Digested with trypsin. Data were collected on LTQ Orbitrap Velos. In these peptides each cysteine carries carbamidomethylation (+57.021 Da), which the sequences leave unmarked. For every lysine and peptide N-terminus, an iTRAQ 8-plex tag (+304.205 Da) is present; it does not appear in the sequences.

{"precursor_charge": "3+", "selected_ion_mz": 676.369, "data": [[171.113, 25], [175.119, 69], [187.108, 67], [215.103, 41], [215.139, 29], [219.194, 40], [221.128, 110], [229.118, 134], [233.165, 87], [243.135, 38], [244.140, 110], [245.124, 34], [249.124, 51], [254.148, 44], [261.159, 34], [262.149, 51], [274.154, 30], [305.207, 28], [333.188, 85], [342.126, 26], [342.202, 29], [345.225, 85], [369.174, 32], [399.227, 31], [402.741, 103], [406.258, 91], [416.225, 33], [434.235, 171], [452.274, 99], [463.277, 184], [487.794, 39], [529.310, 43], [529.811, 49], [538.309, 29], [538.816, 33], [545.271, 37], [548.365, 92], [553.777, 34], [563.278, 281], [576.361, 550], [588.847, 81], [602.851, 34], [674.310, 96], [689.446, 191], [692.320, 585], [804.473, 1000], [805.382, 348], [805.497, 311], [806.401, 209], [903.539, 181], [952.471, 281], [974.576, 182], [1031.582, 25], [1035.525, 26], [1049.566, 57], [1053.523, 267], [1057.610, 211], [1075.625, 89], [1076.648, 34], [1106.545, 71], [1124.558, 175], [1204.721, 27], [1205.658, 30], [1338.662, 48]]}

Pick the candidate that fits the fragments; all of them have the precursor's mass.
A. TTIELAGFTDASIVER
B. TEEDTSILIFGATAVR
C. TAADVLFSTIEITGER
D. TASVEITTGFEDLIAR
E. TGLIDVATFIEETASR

It is E, TGLIDVATFIEETASR. Ion types: b and y; matched: 2 for A, 3 for B, 2 for C, 2 for D and 18 for E.

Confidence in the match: confident
Annotated peaks:
y1: 175.12
y2: 262.15
y3: 333.19
y4: 434.24
y5: 563.28
y6: 692.32
y8: 952.47
y9: 1053.52
y10: 1124.56
y12: 1338.66
b1: 406.26
b2: 463.28
b3: 576.36
b4: 689.45
b5: 804.47
b6: 903.54
b7: 974.58
b8: 1075.63
y2-18: 244.14
y2-17: 245.12
y4-18: 416.23
y5-18: 545.27
y6-18: 674.31
y9-18: 1035.53
y10-18: 1106.55
y10-18^2: 553.78
b8-18: 1057.61
a3: 548.37
internal GL: 171.11
internal DV-28: 187.11
internal DV: 215.10
internal IE-28: 215.14
internal TF-28: 221.13
internal ID: 229.12
internal FI-28: 233.17
internal IE: 243.14
internal TF: 249.12
internal FI: 261.16
internal LID: 342.20